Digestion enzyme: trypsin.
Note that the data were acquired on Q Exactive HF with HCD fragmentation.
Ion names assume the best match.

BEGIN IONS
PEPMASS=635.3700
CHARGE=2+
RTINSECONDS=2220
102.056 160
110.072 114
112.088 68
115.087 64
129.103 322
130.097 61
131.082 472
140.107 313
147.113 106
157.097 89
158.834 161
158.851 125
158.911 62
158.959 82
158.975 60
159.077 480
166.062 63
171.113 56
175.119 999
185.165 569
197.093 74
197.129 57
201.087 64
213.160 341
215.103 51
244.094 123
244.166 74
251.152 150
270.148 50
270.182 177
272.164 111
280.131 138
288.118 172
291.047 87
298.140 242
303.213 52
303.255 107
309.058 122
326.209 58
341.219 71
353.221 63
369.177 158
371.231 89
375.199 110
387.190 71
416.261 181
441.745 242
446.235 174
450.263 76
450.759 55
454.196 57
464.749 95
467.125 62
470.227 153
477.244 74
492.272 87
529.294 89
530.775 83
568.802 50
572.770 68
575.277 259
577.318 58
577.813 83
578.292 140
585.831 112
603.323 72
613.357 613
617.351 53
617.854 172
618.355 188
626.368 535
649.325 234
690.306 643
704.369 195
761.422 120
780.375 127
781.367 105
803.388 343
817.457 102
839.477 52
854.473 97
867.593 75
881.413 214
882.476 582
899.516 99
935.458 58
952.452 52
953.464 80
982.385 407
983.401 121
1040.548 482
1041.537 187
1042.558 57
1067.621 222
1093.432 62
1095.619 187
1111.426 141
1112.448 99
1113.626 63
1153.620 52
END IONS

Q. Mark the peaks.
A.
175.119 → y1
416.261 → y3
899.516 → y7
450.263 → y7²⁺
529.294 → y9²⁺
585.831 → y10²⁺
213.160 → b2
270.182 → b3
371.231 → b4
854.473 → b8
1095.619 → b10
882.476 → y7-NH3
441.745 → y7-NH3²⁺
492.272 → y8-NH3²⁺
1040.548 → y9-NH3
1153.620 → y10-NH3
577.318 → y10-NH3²⁺
353.221 → b4-H2O
185.165 → a2
1067.621 → a10
626.368 → parent-H2O²⁺
102.056 → immonium E
112.088 → immonium R-NH3

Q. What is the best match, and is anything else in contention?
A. VLGTPTREQIR, probability 95%

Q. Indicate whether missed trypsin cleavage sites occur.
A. The chain stayed uncut after R7, which makes 1.